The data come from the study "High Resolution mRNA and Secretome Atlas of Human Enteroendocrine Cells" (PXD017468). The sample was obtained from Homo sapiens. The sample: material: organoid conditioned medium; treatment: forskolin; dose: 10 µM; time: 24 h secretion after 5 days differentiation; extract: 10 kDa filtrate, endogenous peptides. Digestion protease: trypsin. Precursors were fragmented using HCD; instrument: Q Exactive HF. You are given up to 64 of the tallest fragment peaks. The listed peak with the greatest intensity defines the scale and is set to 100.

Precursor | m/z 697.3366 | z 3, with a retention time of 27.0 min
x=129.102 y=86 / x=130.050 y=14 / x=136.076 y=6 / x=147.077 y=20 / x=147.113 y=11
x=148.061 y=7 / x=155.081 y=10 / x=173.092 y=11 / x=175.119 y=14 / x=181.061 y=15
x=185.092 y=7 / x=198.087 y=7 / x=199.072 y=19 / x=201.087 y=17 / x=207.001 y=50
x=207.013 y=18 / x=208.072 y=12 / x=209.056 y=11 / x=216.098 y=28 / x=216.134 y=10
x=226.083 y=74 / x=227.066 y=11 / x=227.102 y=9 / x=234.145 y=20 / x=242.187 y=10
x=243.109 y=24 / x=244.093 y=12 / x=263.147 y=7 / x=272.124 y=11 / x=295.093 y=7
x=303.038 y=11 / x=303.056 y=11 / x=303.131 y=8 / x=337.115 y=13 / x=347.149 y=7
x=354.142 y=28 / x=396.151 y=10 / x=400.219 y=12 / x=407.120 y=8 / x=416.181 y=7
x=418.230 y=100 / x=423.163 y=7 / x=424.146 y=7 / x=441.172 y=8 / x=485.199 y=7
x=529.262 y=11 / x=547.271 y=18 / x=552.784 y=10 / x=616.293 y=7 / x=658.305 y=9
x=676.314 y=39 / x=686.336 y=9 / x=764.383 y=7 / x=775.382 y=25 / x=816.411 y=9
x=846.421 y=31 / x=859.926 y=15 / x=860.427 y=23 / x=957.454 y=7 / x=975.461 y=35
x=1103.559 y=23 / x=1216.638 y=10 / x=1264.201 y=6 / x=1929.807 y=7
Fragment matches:
129.102	y1-H2O
147.113	y1
173.092	internal AE-CO
185.092	internal PS
201.087	internal AE
216.098	a2
216.134	y2-H2O
226.083	b2-H2O
227.066	b2-NH3
227.102	internal EP
234.145	y2
242.187	internal LK
243.109	internal NQ
244.093	b2
272.124	internal PSS
303.131	internal QSS
354.142	b3-H2O
400.219	y4-H2O
416.181	internal SQAE
418.230	y4
441.172	b4-H2O
529.262	y5-H2O
547.271	y5
658.305	b12^2
676.314	y6
764.383	y14-NH3^2
775.382	y7
816.411	y15^2
846.421	y8
859.926	y16^2
860.427	y16^2 13C
957.454	y9-H2O
975.461	y9
1103.559	y10
1216.638	y11
Sequence: ENQSSQAELKEAVEEPSSK
Match confidence: confident, 99%
Modifications: none
Elemental formula: C85H140N24O37
Monoisotopic mass: 2088.9811 Da
Explained intensity: 69%
Cleavages seen: 13 of 18
Source protein: Chromogranin-A (CHGA, P10645)
Protein positions: 109-127
Precursor neutral mass: 2088.988 Da